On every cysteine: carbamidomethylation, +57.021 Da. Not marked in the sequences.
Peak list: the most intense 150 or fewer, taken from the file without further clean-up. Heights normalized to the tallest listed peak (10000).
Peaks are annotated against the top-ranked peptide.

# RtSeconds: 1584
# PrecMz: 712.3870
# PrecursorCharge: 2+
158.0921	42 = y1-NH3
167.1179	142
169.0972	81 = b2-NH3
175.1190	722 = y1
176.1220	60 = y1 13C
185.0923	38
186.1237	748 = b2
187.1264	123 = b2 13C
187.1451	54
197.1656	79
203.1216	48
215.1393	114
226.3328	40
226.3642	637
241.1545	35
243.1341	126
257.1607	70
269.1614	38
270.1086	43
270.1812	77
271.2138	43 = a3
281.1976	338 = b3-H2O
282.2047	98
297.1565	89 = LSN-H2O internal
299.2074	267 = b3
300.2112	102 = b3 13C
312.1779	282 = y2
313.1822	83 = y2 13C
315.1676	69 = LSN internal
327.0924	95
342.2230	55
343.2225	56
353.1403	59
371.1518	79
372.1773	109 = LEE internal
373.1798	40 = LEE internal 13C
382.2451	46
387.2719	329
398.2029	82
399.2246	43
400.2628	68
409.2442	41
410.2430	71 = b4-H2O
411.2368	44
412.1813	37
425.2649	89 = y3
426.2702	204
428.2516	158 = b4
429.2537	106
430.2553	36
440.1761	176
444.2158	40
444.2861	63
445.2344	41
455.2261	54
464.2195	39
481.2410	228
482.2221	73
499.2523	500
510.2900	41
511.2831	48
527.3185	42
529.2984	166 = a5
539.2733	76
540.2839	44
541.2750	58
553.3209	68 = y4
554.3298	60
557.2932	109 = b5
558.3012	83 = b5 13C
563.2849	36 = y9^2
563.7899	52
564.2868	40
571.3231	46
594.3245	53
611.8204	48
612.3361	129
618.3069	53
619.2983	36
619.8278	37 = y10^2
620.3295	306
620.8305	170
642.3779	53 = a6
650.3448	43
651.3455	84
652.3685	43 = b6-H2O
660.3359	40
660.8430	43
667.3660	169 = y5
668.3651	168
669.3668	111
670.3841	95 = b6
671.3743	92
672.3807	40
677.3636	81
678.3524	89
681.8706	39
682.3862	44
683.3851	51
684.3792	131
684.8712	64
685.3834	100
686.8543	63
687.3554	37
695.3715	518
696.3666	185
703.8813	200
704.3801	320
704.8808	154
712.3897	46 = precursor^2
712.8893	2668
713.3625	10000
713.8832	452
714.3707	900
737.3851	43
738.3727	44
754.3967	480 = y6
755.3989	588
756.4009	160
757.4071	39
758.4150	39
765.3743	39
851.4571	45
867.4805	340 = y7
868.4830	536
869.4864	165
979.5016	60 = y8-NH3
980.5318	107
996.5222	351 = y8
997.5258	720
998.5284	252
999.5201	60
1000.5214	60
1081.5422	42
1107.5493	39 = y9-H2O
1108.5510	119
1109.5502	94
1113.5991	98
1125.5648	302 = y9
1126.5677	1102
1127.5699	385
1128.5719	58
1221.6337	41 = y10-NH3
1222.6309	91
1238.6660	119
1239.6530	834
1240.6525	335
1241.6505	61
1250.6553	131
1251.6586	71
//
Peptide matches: {"GKLEELSNQLHR": "99%"}
Modified residues: none; Precursor error: +1.1 ppm; Intensity explained: 17%; From protein: Unconventional myosin-Vc (MYO5C, Q9NQX4); Organism: Homo sapiens

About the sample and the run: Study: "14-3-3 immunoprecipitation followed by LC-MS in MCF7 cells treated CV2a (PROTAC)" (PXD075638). organism=Homo sapiens. Sample details: strain: MCF7; material: cells; extract: pan-14-3-3 immunoprecipitation. For digestion, trypsin was used. These are HCD spectra acquired on Orbitrap Exploris 480.